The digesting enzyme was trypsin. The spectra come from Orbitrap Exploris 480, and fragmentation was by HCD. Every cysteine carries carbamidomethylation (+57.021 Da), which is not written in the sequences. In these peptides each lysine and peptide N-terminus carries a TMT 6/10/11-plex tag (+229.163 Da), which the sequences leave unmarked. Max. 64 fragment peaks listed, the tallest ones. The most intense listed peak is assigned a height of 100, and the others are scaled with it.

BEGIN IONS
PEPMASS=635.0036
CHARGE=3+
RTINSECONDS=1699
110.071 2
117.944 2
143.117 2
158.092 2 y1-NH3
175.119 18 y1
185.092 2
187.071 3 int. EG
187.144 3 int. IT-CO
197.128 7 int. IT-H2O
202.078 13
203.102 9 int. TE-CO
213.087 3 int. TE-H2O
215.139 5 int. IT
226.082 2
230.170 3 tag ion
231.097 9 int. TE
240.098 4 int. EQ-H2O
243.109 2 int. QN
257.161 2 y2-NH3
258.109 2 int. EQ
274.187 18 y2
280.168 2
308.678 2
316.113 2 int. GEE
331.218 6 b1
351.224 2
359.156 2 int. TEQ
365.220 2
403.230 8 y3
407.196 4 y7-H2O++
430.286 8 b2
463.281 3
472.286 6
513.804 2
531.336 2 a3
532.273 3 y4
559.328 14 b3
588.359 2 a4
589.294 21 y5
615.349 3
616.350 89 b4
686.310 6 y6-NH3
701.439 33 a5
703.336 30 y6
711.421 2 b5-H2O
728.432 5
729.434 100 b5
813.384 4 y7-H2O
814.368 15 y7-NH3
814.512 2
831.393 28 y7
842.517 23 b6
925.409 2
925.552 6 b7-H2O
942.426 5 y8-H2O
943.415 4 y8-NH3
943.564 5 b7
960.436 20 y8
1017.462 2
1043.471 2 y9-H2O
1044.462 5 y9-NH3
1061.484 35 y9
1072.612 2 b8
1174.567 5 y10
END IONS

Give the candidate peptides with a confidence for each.
TVEGIITEQNGEEVR - near certain, 99%

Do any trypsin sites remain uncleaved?
No, none.

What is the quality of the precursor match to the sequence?
Calculated m/z 635.0039 implies an error of -0.4 ppm.

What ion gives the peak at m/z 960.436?
Peak m/z 960.436 -> y8: the last 8 residues (EQNGEEVR), charge 1+.

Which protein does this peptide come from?
Oleate hydratase (EU348_03940, A0A411DJC5, Chryseobacterium indologenes), residues 303 to 317.